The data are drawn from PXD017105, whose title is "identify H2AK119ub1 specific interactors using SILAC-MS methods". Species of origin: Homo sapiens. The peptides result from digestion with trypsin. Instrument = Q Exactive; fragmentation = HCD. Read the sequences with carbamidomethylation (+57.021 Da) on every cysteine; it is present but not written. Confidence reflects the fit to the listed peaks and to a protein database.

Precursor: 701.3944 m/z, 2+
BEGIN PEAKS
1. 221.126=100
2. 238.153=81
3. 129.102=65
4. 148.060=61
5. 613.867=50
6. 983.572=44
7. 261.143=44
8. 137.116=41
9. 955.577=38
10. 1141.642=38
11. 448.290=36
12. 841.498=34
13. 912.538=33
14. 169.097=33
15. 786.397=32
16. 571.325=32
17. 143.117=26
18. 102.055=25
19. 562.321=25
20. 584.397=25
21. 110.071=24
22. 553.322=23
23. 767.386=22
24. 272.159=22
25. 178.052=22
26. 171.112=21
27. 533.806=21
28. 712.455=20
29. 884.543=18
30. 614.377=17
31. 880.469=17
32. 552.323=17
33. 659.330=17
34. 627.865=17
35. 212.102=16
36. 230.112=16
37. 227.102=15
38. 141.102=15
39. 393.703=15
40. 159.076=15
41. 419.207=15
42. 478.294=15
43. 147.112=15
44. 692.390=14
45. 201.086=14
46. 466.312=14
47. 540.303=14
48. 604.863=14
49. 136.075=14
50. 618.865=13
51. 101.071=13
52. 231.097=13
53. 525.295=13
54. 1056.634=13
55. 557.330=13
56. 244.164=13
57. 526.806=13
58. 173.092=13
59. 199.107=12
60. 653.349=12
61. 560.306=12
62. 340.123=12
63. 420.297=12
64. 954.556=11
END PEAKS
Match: AR[+10.0083]PLK[+8.0142]QEAATGLE (0.99)
Formula: C47[13C]12H102N12[15N]6O20
Monoisotopic mass: 1400.7742 Da
Intensity explained: 58%
Bond coverage: 9 of 12
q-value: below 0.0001
Organism: Homo sapiens
Measured neutral mass: 1400.774 Da
Interpreted peaks: 101.071 = immonium Q, 102.055 = immonium E, 143.117 = int GL-CO, 148.060 = y1, 159.076 = int TG, 171.112 = int GL, 173.092 = int AT, 201.086 = int EA, 212.102 = int ATG-H2O, 221.126 = b2-NH3, 230.112 = int ATG, 238.153 = b2, 261.143 = y2, 272.159 = int TGL, 419.207 = y4, 420.297 = a4, 448.290 = b4, 533.806 = b10-H2O 2+, 562.321 = b11-H2O 2+, 571.325 = b11 2+, 584.397 = b5, 618.865 = b12-H2O 2+, 627.865 = b12 2+, 692.390 = parent-H2O 2+, 712.455 = b6, 841.498 = b7, 884.543 = a8, 912.538 = b8, 955.577 = a9, 983.572 = b9, 1141.642 = b11